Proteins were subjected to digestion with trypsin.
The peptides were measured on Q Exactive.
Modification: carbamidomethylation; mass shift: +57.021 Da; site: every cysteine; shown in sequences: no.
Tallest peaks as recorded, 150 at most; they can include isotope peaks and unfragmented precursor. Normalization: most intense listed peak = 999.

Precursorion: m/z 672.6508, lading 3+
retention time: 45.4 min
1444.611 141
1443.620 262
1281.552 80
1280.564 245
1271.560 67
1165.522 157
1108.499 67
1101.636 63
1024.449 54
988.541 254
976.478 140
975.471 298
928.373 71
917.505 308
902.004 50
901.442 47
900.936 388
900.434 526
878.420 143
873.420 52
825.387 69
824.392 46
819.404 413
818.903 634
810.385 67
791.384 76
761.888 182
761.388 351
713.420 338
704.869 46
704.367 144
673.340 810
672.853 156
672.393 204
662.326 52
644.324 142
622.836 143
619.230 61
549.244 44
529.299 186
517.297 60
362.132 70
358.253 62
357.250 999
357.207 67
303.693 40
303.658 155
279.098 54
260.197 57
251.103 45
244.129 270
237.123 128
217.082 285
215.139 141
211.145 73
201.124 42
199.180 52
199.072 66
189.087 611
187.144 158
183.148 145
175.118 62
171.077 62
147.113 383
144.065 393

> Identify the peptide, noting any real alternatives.
DTYDNYRLPSFDGDPLK (confidence 99%)

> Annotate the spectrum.
m/z 147.113: y1
m/z 183.148: internal-LP-CO
m/z 189.087: a2
m/z 199.072: b2-H2O
m/z 211.145: internal-LP
m/z 217.082: b2
m/z 251.103: internal-YD-CO
m/z 260.197: y2
m/z 279.098: internal-YD
m/z 357.250: y3
m/z 358.253: y3 13C
m/z 362.132: b3-H2O
m/z 529.299: y5
m/z 549.244: internal-DNYR
m/z 622.836: y11^2
m/z 644.324: y6
m/z 704.367: y12^2
m/z 704.869: y12^2 13C
m/z 761.388: y13^2
m/z 761.888: y13^2 13C
m/z 810.385: y14-NH3^2
m/z 818.903: y14^2
m/z 819.404: y14^2 13C
m/z 878.420: y8
m/z 900.434: y15^2
m/z 900.936: y15^2 13C
m/z 901.442: y15^2 13C2
m/z 928.373: b7
m/z 975.471: y9
m/z 976.478: y9 13C

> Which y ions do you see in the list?
y1, y2, y3, y5, y6, y8, y9, y11, y12, y13, y14 and y15.